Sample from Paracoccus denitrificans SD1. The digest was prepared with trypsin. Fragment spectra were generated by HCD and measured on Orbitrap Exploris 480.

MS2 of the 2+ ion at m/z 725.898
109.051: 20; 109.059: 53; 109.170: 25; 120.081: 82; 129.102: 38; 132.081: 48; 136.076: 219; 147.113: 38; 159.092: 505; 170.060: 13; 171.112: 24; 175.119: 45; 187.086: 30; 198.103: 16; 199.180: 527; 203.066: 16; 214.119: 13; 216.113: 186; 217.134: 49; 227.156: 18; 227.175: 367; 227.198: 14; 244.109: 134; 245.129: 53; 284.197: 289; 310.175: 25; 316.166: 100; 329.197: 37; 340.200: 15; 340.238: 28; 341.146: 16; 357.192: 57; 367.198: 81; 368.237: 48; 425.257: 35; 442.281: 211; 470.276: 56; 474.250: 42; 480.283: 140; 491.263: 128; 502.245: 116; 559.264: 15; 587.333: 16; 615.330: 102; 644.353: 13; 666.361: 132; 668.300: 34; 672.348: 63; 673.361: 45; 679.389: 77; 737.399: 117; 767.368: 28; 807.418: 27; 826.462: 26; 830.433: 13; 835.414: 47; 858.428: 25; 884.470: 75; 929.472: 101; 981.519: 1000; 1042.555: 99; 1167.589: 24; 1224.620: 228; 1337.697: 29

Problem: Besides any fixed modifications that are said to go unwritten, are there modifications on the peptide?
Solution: Nope.

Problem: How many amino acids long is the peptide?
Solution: 12 amino acid residues.

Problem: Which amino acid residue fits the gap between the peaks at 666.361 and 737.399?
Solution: Observed difference: 71.038. Matching residue: alanine (A). Residue mass: 71.037.

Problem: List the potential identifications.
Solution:
1. ILGWPFAWLGYK (confidence 0.99)

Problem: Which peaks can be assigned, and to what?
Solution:
m/z 147.113: y1
m/z 310.175: y2
m/z 367.198: y3
m/z 480.283: y4
m/z 666.361: y5
m/z 737.399: y6
m/z 884.470: y7
m/z 981.519: y8
m/z 491.263: y8^2
m/z 1167.589: y9
m/z 1224.620: y10
m/z 1337.697: y11
m/z 227.175: b2
m/z 284.197: b3
m/z 470.276: b4
m/z 129.102: y1-H2O
m/z 199.180: a2
m/z 442.281: a4
m/z 171.112: internal LG
m/z 216.113: internal GW-CO
m/z 217.134: internal PF-CO
m/z 244.109: internal GW
m/z 245.129: internal PF
m/z 316.166: internal PFA
m/z 357.192: internal LGW
m/z 502.245: internal WPFA
m/z 615.330: internal PFAWL
m/z 672.348: internal PFAWLG
m/z 120.081: Imm-F
m/z 136.076: Imm-Y
m/z 159.092: Imm-W